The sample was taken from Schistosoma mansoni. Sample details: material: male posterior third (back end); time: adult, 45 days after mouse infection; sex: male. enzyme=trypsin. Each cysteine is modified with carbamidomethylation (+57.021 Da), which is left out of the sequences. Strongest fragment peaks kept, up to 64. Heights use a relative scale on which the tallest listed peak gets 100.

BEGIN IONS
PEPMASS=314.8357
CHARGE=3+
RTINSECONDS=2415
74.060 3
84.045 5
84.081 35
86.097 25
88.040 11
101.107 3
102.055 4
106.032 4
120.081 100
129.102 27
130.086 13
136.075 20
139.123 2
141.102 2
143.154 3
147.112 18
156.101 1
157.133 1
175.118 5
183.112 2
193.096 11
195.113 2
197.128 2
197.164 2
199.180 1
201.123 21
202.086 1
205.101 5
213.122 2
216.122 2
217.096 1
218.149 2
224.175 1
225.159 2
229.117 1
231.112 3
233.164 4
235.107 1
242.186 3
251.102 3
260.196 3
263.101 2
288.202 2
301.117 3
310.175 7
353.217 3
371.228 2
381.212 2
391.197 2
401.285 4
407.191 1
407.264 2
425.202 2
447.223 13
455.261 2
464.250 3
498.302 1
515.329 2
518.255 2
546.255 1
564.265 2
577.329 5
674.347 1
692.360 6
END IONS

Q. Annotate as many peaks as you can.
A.
m/z 147.11: y(1)
m/z 74.06: y(1)^2
m/z 310.18: y(2)
m/z 425.20: y(3)
m/z 242.19: b(2)
m/z 371.23: b(3)
m/z 129.10: y(1)-H2O
m/z 130.09: y(1)-NH3
m/z 407.19: y(3)-H2O
m/z 224.18: b(2)-H2O
m/z 225.16: b(2)-NH3
m/z 353.22: b(3)-H2O
m/z 101.11: a(1)
m/z 235.11: int. FD-CO
m/z 263.10: int. FD
m/z 84.05: imm. E-H2O
m/z 84.08: imm. K-NH3
m/z 86.10: imm. L/I
m/z 88.04: imm. D
m/z 102.06: imm. E
m/z 120.08: imm. F
m/z 136.08: imm. Y

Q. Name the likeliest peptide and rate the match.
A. KLEFDYK
Estimated probability: 0.98

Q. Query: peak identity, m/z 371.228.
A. The peak at m/z 371.228 is assigned to b(3), which represents the first 3 residues (KLE), charge 1+.

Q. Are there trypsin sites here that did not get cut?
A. 1 missed: after K1.

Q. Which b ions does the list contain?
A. b2 and b3.

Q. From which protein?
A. Gynecophoral canal protein (A0A3Q0KVH0), residues 78 to 84 (other genes whose proteins hold it: 1).